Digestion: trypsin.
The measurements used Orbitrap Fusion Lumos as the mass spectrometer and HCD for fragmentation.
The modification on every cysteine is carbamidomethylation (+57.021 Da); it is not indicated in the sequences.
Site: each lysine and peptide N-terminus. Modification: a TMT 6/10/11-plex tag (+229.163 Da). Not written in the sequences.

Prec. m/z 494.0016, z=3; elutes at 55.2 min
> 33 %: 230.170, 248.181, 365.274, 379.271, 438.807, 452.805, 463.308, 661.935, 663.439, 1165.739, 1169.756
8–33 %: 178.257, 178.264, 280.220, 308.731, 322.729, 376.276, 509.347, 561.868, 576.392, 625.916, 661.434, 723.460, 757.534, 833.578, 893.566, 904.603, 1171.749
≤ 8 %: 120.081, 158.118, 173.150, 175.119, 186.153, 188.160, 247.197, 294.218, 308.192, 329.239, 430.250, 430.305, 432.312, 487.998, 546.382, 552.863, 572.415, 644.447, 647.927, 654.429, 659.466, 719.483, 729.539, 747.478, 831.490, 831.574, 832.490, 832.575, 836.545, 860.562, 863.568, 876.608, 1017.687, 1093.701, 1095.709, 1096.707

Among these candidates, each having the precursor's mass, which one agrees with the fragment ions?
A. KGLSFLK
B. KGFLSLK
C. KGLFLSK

Chosen: C (KGLFLSK). Matching the b and y ions to the spectrum gives 10 for A, 10 for B and 16 for C.

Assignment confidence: near certain, 99%
Fragment ions: 376.276: y1+ | 463.308: y2+ | 576.392: y3+ | 723.460: y4+ | 836.545: y5+ | 893.566: y6+ | 294.218: b1++ | 644.447: b2+ | 322.729: b2++ | 757.534: b3+ | 379.271: b3++ | 904.603: b4+ | 452.805: b4++ | 1017.687: b5+ | 509.347: b5++ | 552.863: b6++ | 729.539: a3+ | 876.608: a4+ | 487.998: p-H2O+++ | 120.081: imm(F) | 230.170: whole tag